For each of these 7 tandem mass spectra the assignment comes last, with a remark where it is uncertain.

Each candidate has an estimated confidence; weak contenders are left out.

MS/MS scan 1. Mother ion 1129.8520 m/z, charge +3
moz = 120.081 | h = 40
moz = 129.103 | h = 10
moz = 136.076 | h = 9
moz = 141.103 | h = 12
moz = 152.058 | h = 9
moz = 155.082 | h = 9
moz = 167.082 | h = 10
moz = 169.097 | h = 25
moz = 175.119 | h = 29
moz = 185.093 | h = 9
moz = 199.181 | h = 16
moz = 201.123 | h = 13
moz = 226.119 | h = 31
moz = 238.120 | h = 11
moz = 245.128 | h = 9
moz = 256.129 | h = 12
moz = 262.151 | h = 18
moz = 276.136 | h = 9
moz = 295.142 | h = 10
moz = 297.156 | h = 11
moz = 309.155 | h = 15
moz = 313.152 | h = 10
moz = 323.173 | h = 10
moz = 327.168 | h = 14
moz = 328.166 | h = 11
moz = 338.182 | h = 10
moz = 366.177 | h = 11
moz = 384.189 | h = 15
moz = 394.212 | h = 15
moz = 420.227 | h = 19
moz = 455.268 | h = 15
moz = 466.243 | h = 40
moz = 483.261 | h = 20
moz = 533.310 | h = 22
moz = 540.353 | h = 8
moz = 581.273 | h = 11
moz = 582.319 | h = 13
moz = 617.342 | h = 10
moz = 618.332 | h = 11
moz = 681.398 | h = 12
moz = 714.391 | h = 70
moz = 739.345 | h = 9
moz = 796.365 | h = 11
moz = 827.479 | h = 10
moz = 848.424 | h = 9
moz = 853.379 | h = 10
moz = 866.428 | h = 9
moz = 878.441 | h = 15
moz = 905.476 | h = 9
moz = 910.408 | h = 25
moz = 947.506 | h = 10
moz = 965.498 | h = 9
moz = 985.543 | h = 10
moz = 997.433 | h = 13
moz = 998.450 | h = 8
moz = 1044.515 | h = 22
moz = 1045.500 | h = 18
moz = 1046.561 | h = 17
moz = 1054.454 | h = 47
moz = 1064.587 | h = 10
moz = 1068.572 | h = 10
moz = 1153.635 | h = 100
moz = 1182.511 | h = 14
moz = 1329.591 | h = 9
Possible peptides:
* ILGGGGLYSVS(ph)PTGSAVSLSSSFQGSGGGGSEGFSR via the M+1 peak 0.35
* ILGGGGLYS(ph)VSPTGSAVSLSSSFQGSGGGGSEGFSR via the M+1 peak 0.20
* ILGGGGLYSVSPTGSAVSLS(ph)SSFQGSGGGGSEGFSR via the M+1 peak 0.05
* ILGGGGLYSVSPTGSAVSLSS(ph)SFQGSGGGGSEGFSR via the M+1 peak 0.05
Fragment annotation, taking the likeliest candidate: imm F (120.081), imm Y (136.076), y1 (175.119), a2 (199.181), int(PTG-H2O) (238.120), y2-NH3 (245.128), int(PTG) (256.129), y2 (262.151), b6 (455.268), y4 (466.243), y7 (739.345), y8 (796.365), y9 (853.379), y10 (910.408), y11 (997.433), y12 (1054.454), y13 (1182.511), y14 (1329.591)

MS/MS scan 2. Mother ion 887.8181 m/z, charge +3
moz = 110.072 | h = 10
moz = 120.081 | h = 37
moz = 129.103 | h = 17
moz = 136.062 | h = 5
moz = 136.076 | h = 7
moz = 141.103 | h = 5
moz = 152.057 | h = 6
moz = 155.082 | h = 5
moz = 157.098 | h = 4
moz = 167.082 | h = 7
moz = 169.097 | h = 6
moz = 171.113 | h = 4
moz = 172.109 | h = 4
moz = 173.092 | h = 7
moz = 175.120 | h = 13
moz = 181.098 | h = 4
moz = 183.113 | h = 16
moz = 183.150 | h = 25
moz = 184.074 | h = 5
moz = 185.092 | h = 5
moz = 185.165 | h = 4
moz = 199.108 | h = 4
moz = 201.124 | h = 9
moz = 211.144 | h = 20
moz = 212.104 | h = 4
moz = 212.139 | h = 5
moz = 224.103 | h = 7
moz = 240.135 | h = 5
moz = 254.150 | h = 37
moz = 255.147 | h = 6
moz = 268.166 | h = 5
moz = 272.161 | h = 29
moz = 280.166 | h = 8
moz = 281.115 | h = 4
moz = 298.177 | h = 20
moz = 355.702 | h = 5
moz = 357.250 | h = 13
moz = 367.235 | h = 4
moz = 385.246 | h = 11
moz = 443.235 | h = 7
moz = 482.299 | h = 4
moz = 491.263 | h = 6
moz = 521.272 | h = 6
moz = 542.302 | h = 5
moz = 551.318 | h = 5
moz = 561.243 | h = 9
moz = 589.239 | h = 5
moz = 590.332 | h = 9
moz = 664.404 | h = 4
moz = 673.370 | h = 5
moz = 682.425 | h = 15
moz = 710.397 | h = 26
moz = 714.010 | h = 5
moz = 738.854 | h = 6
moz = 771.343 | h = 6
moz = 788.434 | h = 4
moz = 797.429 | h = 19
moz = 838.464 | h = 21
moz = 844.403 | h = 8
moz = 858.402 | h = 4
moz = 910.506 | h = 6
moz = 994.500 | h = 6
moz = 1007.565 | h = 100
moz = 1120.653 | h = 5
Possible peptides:
* ISALPLSPGSPGIVT(ph)AIPLSPAVGNPR 0.50
* ISALPLSPGS(ph)PGIVTAIPLSPAVGNPR 0.40
* ISALPLS(ph)PGSPGIVTAIPLSPAVGNPR 0.10
Fragment annotation, taking the likeliest candidate: int(VG-CO) (129.103), int(PA-CO) (141.103), int(PG) (155.082), int(VG) (157.098), int(SP-H2O) (167.082), int(PA) (169.097), int(GI) (171.113), y1 (175.120), b2-H2O (183.113), int(LP-CO) (183.150), int(SP) (185.092), b2 (201.124), int(LP) (211.144), int(NP) (212.104), b3-H2O (254.150), y2-NH3 (255.147), int(PGI) (268.166), b3 (272.161), int(PLS-H2O) (280.166), int(PLS) (298.177), y7^2 (355.702), a4 (357.250), b4-H2O (367.235), b4 (385.246), y4 (443.235), b5 (482.299), y5 (542.302), b7-H2O (664.404), y7 (710.397), y8 (797.429), y9 (910.506), y10 (1007.565), y11 (1120.653)

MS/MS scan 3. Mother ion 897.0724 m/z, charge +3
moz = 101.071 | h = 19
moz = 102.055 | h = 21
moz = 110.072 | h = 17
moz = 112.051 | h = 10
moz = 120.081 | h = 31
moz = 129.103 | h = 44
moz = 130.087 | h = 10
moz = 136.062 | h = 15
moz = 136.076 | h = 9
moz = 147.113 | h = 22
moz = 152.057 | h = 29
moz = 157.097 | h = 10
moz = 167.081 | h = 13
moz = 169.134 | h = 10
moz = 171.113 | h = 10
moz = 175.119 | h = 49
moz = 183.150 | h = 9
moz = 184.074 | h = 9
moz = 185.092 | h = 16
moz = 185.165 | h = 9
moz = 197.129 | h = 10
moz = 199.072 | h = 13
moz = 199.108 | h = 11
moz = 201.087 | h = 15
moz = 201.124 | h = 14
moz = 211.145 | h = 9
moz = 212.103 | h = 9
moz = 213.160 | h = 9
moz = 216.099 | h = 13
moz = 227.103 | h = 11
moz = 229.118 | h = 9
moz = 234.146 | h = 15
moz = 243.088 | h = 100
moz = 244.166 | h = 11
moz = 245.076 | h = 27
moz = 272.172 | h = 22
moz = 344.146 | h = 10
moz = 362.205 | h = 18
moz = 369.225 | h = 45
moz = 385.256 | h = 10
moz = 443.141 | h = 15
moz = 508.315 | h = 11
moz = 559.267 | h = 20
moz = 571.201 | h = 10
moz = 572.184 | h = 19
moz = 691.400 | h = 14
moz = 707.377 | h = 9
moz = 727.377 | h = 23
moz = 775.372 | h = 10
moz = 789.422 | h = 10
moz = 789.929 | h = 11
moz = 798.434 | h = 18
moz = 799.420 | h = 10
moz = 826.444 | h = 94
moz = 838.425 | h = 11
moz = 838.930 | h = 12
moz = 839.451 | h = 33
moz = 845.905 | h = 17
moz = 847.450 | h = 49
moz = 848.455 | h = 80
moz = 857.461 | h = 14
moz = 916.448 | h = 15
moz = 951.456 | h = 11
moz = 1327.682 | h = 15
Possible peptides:
* QSEDEVLVPETQHIS(ph)PVNEDGASK via the M+1 peak 0.85
Fragment annotation: a1 (101.071), imm E (102.055), imm H (110.072), y1-H2O (129.103), y1-NH3 (130.087), y1 (147.113), b2-NH3 (199.072), b2 (216.099), y2 (234.146), y4 (362.205), b4-NH3 (443.141), b5-H2O (571.201), b5-NH3 (572.184), y16-H3PO4^2 (845.905), y9 (916.448)

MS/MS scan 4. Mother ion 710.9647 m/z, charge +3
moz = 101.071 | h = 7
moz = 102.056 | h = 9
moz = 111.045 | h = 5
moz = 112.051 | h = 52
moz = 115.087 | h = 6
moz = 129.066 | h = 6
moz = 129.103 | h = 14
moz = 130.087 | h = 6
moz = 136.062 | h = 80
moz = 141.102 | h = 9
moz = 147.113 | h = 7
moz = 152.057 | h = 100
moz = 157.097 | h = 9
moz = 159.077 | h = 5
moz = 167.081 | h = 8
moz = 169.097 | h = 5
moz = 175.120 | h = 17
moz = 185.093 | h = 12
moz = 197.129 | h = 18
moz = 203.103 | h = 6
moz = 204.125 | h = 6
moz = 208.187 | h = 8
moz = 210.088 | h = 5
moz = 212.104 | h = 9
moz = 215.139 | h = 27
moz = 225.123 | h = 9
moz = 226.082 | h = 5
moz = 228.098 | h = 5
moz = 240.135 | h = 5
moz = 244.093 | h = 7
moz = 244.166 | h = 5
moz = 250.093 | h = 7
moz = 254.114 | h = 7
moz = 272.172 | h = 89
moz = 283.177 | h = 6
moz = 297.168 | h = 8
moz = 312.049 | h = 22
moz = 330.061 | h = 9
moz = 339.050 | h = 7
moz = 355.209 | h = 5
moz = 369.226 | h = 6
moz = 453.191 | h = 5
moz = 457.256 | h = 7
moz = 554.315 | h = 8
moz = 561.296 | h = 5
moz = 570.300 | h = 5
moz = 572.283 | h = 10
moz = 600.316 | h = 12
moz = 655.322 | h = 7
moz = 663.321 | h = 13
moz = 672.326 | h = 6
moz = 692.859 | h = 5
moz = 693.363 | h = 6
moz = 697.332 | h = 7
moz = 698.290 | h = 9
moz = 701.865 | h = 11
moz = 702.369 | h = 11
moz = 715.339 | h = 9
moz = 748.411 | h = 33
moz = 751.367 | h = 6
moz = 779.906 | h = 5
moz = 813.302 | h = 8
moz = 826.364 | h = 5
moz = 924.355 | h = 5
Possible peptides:
* EIENNC(cam)AGVTTQDGTST(ph)PR via the M+1 peak 0.80
Fragment annotation: imm Q (101.071), a1 (102.056), y1 (175.120), a2 (215.139), b2-H2O (225.123), y2 (272.172), y3-H3PO4 (355.209), y3 (453.191), y6-H3PO4 (600.316), y6 (698.290), y7-H3PO4 (715.339), y7 (813.302), y8-NH3 (924.355)

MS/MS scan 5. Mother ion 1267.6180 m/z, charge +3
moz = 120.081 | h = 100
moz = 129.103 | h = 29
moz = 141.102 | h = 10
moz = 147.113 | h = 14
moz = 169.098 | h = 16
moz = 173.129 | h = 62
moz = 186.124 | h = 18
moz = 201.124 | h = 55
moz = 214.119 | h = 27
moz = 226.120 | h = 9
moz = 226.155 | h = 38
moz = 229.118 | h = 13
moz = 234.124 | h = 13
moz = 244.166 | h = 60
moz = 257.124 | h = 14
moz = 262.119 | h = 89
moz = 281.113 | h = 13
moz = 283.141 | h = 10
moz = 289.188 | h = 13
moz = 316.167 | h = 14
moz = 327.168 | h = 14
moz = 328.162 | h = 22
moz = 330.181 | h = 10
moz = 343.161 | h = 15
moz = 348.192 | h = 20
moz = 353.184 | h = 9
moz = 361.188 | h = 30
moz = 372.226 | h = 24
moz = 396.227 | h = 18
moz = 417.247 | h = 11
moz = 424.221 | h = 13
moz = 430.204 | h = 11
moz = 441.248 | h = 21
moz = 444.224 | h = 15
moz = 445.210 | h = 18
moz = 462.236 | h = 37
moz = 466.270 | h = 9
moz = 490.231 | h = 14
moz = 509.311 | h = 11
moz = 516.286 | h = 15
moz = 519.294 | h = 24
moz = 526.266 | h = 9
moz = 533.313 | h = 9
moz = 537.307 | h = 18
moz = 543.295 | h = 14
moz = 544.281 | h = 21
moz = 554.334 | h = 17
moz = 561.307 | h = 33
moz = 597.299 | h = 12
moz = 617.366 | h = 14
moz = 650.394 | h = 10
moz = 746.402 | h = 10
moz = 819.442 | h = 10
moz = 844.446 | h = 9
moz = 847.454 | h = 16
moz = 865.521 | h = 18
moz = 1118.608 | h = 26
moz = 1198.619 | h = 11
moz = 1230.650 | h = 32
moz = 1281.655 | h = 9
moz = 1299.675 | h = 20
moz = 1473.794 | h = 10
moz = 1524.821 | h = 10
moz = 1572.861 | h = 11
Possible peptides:
* SIFNVESTTPAGTPASNNIFGAPKS(ph)PGSGLSNVFGAPK via the M+2 peak 0.85
Fragment annotation: imm F (120.081), y1-H2O (129.103), int(PA-CO) (141.102), y1 (147.113), int(PA) (169.098), a2 (173.129), int(NV-CO) (186.124), b2 (201.124), int(NV) (214.119), int(PAG) (226.120), y2-H2O (226.155), int(VE) (229.118), int(FN-CO) (234.124), y2 (244.166), int(FN) (262.119), int(TPAG) (327.168), b3-H2O (330.181), int(NVE) (343.161), b3 (348.192), int(FNV) (361.188), y4 (372.226), int(PAGTP) (424.221), b4-H2O (444.224), b4-NH3 (445.210), b4 (462.236), int(FNVE) (490.231), y5 (519.294), a5 (533.313), b5-H2O (543.295), b5-NH3 (544.281), b5 (561.307), int(PASNNI) (597.299), y8 (819.442), y25-H3PO4^2 (1198.619), y13 (1230.650), y14-H3PO4 (1299.675), y16-H3PO4 (1524.821)

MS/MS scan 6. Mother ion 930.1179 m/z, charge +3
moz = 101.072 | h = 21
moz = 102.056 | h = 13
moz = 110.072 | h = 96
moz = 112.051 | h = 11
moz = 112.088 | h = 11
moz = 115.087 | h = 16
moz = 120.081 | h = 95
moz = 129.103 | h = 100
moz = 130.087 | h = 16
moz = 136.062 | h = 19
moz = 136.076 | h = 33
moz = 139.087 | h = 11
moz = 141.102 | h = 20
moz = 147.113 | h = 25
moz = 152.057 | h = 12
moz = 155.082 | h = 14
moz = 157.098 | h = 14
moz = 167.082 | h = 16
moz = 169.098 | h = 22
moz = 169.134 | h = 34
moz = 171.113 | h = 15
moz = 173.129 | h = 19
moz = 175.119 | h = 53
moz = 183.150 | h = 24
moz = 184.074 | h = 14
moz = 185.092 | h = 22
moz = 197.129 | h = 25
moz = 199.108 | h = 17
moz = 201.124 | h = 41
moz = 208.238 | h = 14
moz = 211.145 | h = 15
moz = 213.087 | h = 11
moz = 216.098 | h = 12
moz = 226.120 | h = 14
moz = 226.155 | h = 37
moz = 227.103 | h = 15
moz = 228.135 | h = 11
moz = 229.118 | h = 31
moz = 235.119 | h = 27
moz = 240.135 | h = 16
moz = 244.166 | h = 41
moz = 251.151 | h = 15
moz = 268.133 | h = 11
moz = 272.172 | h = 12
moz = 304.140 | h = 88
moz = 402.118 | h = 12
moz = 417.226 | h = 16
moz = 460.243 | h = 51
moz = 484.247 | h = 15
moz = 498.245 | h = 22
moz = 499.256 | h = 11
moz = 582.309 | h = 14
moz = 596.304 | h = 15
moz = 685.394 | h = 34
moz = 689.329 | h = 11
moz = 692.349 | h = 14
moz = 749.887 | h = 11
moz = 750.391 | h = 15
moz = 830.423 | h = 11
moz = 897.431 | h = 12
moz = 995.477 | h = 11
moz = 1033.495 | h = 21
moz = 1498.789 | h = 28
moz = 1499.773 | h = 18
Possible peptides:
* S(ph)PHLAAQNGHPVPTSSAEQLPKPSEK via the M+1 peak 0.80
* S(ph)PHLAAQNGHPVPTSSAEQ(deam)LPKPSEK 0.10
Fragment annotation, taking the likeliest candidate: imm Q (101.072), imm E (102.056), imm H (110.072), y1-H2O (129.103), y1-NH3 (130.087), y1 (147.113), b2-H3PO4 (167.082), b3-H3PO4 (304.140), b3 (402.118), b4-H3PO4 (417.226), y4 (460.243), b10-H3PO4^2 (498.245), b12-H3PO4^2 (596.304), y6 (685.394), y13-H2O^2 (692.349), y14^2 (749.887), y14^2+i (750.391), b10-H3PO4 (995.477), y14 (1498.789)

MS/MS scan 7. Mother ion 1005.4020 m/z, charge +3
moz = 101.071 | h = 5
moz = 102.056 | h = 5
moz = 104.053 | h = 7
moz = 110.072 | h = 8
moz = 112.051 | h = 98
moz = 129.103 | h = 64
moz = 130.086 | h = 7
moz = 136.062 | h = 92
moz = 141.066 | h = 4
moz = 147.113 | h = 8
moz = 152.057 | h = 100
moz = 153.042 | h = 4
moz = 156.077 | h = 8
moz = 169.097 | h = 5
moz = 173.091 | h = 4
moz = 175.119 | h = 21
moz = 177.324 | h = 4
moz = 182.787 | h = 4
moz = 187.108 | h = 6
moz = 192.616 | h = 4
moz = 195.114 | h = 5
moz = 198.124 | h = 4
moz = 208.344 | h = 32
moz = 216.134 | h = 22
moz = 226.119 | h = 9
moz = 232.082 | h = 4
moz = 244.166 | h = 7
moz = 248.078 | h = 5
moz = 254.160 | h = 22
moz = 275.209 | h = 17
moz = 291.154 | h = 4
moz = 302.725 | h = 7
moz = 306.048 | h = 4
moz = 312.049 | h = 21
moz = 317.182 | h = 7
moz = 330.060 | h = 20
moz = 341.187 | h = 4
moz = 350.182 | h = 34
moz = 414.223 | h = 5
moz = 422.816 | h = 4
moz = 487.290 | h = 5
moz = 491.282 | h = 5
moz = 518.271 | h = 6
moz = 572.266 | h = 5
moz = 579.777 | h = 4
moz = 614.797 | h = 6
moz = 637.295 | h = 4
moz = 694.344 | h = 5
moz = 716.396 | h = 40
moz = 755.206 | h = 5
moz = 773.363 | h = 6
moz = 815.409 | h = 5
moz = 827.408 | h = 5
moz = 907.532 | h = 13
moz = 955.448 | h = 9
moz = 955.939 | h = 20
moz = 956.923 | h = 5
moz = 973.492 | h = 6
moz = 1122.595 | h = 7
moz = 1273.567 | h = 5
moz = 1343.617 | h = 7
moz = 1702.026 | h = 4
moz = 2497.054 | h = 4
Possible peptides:
* SKTAVS(ph)EDEDVEMADAS(ph)DEQPQTDKK via the M+1 peak 0.90
Fragment annotation: imm Q (101.071), imm E (102.056), imm M (104.053), y1-H2O (129.103), y1-NH3 (130.086), y1 (147.113), y3-NH3^2 (187.108), b2-H2O (198.124), b2 (216.134), y2 (275.209), b3 (317.182), y6-NH3^2 (350.182), y7-NH3^2 (414.223), b5 (487.290), y4 (491.282), b11-H3PO4^2 (572.266), y11-H3PO4^2 (614.797), y6 (716.396), y8 (973.492), y12-H3PO4 (1343.617)

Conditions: Sample origin: Neurospora crassa. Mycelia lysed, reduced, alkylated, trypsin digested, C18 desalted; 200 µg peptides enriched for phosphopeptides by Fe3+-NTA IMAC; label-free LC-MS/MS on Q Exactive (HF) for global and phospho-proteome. Digestion: trypsin.